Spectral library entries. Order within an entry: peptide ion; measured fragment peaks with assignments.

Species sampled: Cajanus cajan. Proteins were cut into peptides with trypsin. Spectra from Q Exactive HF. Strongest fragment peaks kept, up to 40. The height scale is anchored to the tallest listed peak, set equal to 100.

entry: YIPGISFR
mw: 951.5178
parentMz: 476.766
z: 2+
x: [136.076,143.118,155.081,158.092,171.113,175.119,207.113,223.180,235.108,235.145,249.160,262.154,265.118,268.165,277.155,288.204,293.113,338.692,346.176,392.192,409.218,454.248,471.274,489.287,522.304,579.324,600.316,618.328,658.364,659.350,676.377,676.441,683.319,781.318,781.391]
int: [100,37,19,7,7,24,2,2,2,2,38,2,6,3,2,2,6,28,3,7,15,6,13,3,17,69,3,19,3,4,96,3,2,3,55]
label: ["immonium Y","internal GI-CO","internal PG","y1-NH3","internal GI","y1","internal SF-CO",null,"internal SF",null,"a2",null,null,"internal IPG","b2",null,null,"y6^2",null,"y3-NH3","y3",null,null,null,"y4","y5",null,null,"y6-H2O","y6-NH3","y6",null,null,null,null]
Chance of being right: 0.99

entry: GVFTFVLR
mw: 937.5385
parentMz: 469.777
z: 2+
x: [156.114,157.097,158.092,175.119,176.107,185.166,186.091,219.149,221.129,231.113,247.145,249.124,271.176,288.203,302.579,304.166,348.191,370.244,378.181,387.272,534.296,534.340,591.361,617.378,635.388,645.371,764.445,777.651,782.456]
int: [3,5,9,41,30,3,3,9,33,13,9,18,20,12,14,3,5,3,14,33,4,94,9,4,100,16,24,3,98]
label: [null,"b2","y1-NH3","y1",null,null,null,"internal VF-CO","internal FT-CO","internal FT-H2O","internal VF","internal FT","y2-NH3","y2",null,"b3","internal VFT","y3-NH3",null,"y3",null,"y4",null,"y5-H2O","y5",null,null,null,"y6"]
Chance of being right: 0.99

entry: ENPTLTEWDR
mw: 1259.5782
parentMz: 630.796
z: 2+
x: [136.076,147.113,157.133,171.113,175.119,181.061,181.097,185.128,187.144,199.071,199.107,218.150,222.076,222.090,226.082,244.092,252.134,270.144,290.146,294.180,319.198,329.182,398.239,406.172,416.250,424.182,476.225,509.254,605.270,627.275,706.316,774.338,819.400,861.374,920.448,930.429,976.400,999.488,1017.500,1075.467]
int: [11,5,14,27,47,11,29,9,9,15,22,11,14,33,20,12,14,8,8,5,8,8,23,13,100,8,23,11,16,9,79,9,66,13,48,14,16,9,65,5]
label: [null,null,null,"internal PT-CO","y1",null,"internal PT-H2O",null,null,null,"internal PT",null,null,null,"b2-H2O","b2",null,null,"y2",null,null,null,null,null,null,"b4-H2O","y3","y8^2","y4",null,"y5",null,"y6",null,"y7",null,null,"y8-H2O","y8",null]
Chance of being right: 0.99

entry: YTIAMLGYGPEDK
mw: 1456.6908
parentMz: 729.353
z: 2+
x: [136.076,175.119,184.108,187.144,192.102,198.124,209.092,215.139,226.119,230.081,237.124,243.145,247.108,262.140,265.118,284.124,286.176,316.169,321.192,339.202,342.130,356.230,360.192,399.151,449.240,488.236,526.263,545.257,639.346,708.320,726.379,765.342,839.464,878.426,986.532,1009.466,1080.503,1101.557,1193.589,1214.642]
int: [48,12,15,10,38,11,42,8,32,9,34,27,43,29,27,9,18,10,10,11,13,17,37,17,9,35,11,74,8,31,29,100,24,62,47,46,71,92,23,71]
label: ["immonium Y",null,null,"internal TI-CO",null,null,null,"internal TI",null,null,"a2",null,"b2-H2O","y2","b2","internal GPE","internal TIA","internal IAM",null,null,"internal PED",null,"b3-H2O","internal GPED","b4","y4",null,"y5",null,"y6",null,"y7",null,"y8",null,"y9","y10",null,"y11",null]
Chance of being right: 0.99

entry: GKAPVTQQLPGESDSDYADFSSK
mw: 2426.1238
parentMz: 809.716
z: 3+
x: [136.076,155.081,169.133,186.124,223.649,230.113,234.145,240.098,257.161,284.124,321.176,358.172,371.156,426.235,453.282,468.173,468.245,486.183,497.280,554.289,554.337,583.272,625.329,654.310,667.375,682.389,688.243,752.807,817.372,905.520,906.506,923.531,932.401,1019.438,1037.370,1134.457,1221.489,1407.558,1486.601,1504.606]
int: [16,32,20,37,20,27,23,15,15,51,38,31,21,23,28,21,61,43,19,29,16,41,18,50,24,15,28,76,72,17,17,74,38,67,36,32,68,43,16,100]
label: ["immonium Y","internal PG",null,"b2",null,"internal TQ","y2",null,"b3","internal PGE","y3","internal TQQ","internal PGES","internal PVTQ","b5",null,"y4","internal PGESD",null,null,null,"y5",null,"y6","internal PVTQQL","b7",null,"y14^2","y7","b9-H2O","b9-NH3","b9","y8","y9",null,"y10","y11","y13","y14-H2O","y14"]
Chance of being right: 0.99